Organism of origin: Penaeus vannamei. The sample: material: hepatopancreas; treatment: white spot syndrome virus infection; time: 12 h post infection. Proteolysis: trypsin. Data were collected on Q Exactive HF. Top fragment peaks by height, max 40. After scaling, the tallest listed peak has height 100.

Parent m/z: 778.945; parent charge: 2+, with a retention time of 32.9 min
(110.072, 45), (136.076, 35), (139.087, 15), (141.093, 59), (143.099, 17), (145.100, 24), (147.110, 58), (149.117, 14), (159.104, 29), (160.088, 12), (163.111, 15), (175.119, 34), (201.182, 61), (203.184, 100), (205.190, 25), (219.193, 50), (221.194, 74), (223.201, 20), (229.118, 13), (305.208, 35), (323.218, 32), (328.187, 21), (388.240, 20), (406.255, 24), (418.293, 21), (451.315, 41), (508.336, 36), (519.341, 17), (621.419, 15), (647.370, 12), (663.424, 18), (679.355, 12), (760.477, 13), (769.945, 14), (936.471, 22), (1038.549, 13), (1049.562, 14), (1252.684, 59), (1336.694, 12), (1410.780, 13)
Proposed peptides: {"(+304.21)-TLC(+57.02)QELGK(+304.21)": "99%"}
Modifications: an iTRAQ 8-plex tag on the N-terminus, carbamidomethylation on C3 and an iTRAQ 8-plex tag on K8
Share of listed intensity explained: 20%
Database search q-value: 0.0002
Protein: Lectin A isoform 1 (C7M84_010519, A0A3R7M3U8)
Position in protein: 34-41
Measured neutral mass: 1555.875 Da
Peaks accounted for:
whole tag 305.208
b1 406.255
y1 451.315
y2 508.336
b2 519.341
y3 621.419
prec-H2O(2+) 769.945
b5 936.471
y6 1038.549
b6 1049.562